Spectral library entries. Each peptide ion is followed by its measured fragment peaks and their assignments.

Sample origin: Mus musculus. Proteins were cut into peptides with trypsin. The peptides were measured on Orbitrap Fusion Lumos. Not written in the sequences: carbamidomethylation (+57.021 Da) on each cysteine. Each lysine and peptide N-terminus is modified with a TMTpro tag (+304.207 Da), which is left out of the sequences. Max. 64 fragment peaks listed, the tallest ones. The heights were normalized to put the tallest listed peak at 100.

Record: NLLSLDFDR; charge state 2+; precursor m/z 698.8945
<pre>
101.071 = 11%
102.055 = 7%
110.072 = 8%
112.088 = 9% (imm R-NH3)
115.087 = 7%
116.071 = 9%
120.081 = 20% (imm F)
136.076 = 12%
155.082 = 11%
158.093 = 11% (y1-NH3)
175.120 = 100% (y1)
185.092 = 9%
201.125 = 6%
213.088 = 24%
230.172 = 20%
254.150 = 11%
269.124 = 8%
270.110 = 15%
273.121 = 10% (y2-NH3)
287.136 = 22%
304.163 = 83%
305.216 = 14% (cleaved tag)
323.225 = 6%
392.250 = 9%
398.168 = 18%
418.300 = 18%
419.260 = 18% (b1)
420.189 = 6% (y3-NH3)
437.216 = 70% (y3)
451.322 = 19%
476.213 = 10%
504.348 = 7% (a2)
531.387 = 14%
532.341 = 21% (b2)
552.371 = 10%
555.312 = 13%
589.296 = 8%
618.417 = 7%
645.431 = 14% (b3)
653.420 = 11%
656.359 = 13%
683.350 = 18%
684.355 = 85%
690.340 = 21%
724.453 = 10%
732.457 = 16% (b4)
733.444 = 29%
752.363 = 9% (y6)
769.445 = 12%
796.436 = 9%
797.440 = 54%
803.432 = 19%
816.479 = 19%
834.488 = 23%
865.443 = 8% (y7)
902.501 = 8%
960.563 = 12% (b6)
1167.614 = 9%
1222.656 = 6% (b8)
1223.639 = 14%
1224.641 = 23%
1235.648 = 34%
1240.661 = 56%
1241.662 = 91%
</pre>
Est. probability: 0.99